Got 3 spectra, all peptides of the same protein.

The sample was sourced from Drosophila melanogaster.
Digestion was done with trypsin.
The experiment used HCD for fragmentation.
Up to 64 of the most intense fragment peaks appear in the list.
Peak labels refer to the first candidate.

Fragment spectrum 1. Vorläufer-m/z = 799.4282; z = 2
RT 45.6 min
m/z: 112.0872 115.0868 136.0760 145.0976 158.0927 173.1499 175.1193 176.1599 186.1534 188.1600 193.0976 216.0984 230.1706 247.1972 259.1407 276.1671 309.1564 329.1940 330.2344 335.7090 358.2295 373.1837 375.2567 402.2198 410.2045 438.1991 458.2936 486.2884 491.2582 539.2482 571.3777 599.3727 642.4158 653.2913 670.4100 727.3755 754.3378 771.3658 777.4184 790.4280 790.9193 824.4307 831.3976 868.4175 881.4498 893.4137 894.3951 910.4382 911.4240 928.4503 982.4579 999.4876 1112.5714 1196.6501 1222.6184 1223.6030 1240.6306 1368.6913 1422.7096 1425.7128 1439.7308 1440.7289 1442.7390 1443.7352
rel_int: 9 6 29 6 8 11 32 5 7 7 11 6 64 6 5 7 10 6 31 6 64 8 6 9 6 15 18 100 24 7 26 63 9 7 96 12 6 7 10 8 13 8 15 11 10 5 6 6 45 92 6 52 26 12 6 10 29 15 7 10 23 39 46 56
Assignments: 175.12 (y1+) | 276.17 (y2+) | 491.26 (y4+) | 831.40 (y7+) | 928.45 (y8+) | 999.49 (y9+) | 1112.57 (y10+) | 1240.63 (y11+) | 358.23 (b1+) | 486.29 (b2+) | 599.37 (b3+) | 670.41 (b4+) | 158.09 (y1-NH3+) | 259.14 (y2-NH3+) | 373.18 (y3-NH3+) | 910.44 (y8-H2O+) | 911.42 (y8-NH3+) | 982.46 (y9-NH3+) | 1222.62 (y11-H2O+) | 1223.60 (y11-NH3+) | 330.23 (a1+) | 458.29 (a2+) | 571.38 (a3+) | 642.42 (a4+) | 790.43 (precursor-H2O++) | 790.92 (precursor-NH3++) | 216.10 (int(TN)) | 309.16 (int(PPN)) | 438.20 (int(PPNE)) | 539.25 (int(PPNET)) | 653.29 (int(PPNETN)) | 112.09 (imm. R-NH3) | 230.17 (intact tag)
Peptide matches:
#1 [+229.1629]-QQIAPPNETNTR (firm, 99%)

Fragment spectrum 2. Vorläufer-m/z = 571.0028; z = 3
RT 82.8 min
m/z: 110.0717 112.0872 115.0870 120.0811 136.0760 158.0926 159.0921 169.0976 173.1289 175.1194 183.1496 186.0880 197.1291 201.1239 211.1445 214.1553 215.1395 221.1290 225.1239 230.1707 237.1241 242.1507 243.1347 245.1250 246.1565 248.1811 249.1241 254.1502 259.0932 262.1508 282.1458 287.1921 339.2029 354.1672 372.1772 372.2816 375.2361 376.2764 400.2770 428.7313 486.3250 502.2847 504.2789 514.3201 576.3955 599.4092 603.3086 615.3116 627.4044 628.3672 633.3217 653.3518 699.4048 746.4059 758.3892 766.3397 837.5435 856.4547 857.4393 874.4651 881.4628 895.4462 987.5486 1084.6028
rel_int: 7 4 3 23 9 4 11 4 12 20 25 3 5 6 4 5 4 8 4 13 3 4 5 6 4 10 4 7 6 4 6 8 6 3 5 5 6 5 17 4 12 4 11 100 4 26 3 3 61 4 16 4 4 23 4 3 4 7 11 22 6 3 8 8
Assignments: 175.12 (y1+) | 262.15 (y2+) | 375.24 (y3+) | 504.28 (y4+) | 633.32 (y5+) | 746.41 (y6+) | 874.47 (y7+) | 987.55 (y8+) | 1084.60 (y9+) | 287.19 (b1+) | 400.28 (b2+) | 514.32 (b3+) | 627.40 (b4+) | 837.54 (b6+) | 158.09 (y1-NH3+) | 245.13 (y2-NH3+) | 615.31 (y5-H2O+) | 856.45 (y7-H2O+) | 857.44 (y7-NH3+) | 428.73 (y7-H2O++) | 372.28 (a2+) | 486.33 (a3+) | 599.41 (a4+) | 173.13 (int(LS-CO)) | 183.15 (int(IP-CO)) | 201.12 (int(LS)) | 211.14 (int(IP)) | 214.16 (int(IQ-CO)) | 215.14 (int(LE-CO)) | 225.12 (int(LE-H2O)) | 242.15 (int(IQ)) | 243.13 (int(LE)) | 259.09 (int(EE)) | 339.20 (int(PIQ)) | 354.17 (int(LEE-H2O)) | 372.18 (int(LEE)) | 112.09 (imm. R-NH3) | 230.17 (intact tag)
Peptide matches:
#1 [+229.1629]-GLNIPIQLEELSR (firm, 99%)

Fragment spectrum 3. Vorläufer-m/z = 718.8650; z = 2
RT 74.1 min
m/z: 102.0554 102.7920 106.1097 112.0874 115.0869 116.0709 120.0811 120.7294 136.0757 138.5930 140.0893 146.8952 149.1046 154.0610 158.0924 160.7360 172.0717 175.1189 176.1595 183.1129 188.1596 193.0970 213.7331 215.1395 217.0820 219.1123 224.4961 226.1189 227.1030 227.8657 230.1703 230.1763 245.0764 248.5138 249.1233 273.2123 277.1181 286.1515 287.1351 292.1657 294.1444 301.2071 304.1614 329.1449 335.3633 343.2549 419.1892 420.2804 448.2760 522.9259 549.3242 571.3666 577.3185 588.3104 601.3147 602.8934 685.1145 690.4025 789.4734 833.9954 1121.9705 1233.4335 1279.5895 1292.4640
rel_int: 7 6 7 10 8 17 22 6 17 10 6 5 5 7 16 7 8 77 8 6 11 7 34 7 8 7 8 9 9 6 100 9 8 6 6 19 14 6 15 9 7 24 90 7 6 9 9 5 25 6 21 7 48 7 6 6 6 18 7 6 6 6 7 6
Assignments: 175.12 (y1+) | 304.16 (y2+) | 419.19 (y3+) | 301.21 (b1+) | 448.28 (b2+) | 577.32 (b3+) | 690.40 (b4+) | 789.47 (b5+) | 158.09 (y1-NH3+) | 286.15 (y2-H2O+) | 287.14 (y2-NH3+) | 273.21 (a1+) | 420.28 (a2+) | 549.32 (a3+) | 217.08 (int(DE-CO)) | 245.08 (int(DE)) | 249.12 (int(FE-CO)) | 277.12 (int(FE)) | 329.14 (int(VND)) | 102.06 (imm. E) | 112.09 (imm. R-NH3) | 120.08 (imm. F) | 230.17 (intact tag)
Peptide matches:
#1 [+229.1629]-AFELVNDDER (firm, 99%)

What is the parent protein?
Lysine-specific demethylase 5 (Kdm5, Q9VMJ7).